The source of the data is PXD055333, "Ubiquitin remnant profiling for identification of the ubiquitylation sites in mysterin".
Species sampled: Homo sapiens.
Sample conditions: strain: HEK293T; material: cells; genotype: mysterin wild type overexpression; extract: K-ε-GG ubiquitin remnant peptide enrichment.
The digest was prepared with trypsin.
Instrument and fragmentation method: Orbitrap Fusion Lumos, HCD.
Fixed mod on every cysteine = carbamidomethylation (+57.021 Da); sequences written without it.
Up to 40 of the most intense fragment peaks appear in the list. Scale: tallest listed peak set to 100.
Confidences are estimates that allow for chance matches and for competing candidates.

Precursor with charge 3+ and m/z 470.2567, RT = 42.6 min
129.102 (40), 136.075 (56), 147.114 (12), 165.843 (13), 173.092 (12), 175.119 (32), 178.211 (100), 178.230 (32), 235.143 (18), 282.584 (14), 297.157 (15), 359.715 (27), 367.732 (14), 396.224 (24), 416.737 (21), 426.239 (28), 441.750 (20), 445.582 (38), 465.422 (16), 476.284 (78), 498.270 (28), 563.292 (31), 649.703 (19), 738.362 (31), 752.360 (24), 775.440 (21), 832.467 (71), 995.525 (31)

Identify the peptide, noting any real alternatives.
#1 QSVVYGGK[GG]STIR (confidence 0.99)

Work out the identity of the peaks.
136.08 imm. Y; 175.12 y1; 297.16 b3-H2O; 359.72 y5++; 396.22 b4-H2O; 416.74 y7++; 476.28 y4; 498.27 y8++; 775.44 y6; 832.47 y7; 995.53 y8

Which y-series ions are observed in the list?
y1, y4, y5, y6, y7 and y8.

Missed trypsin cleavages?
Count: 0.

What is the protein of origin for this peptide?
U4/U6 small nuclear ribonucleoprotein Prp31 (PRPF31, Q8WWY3), residues 431 to 442.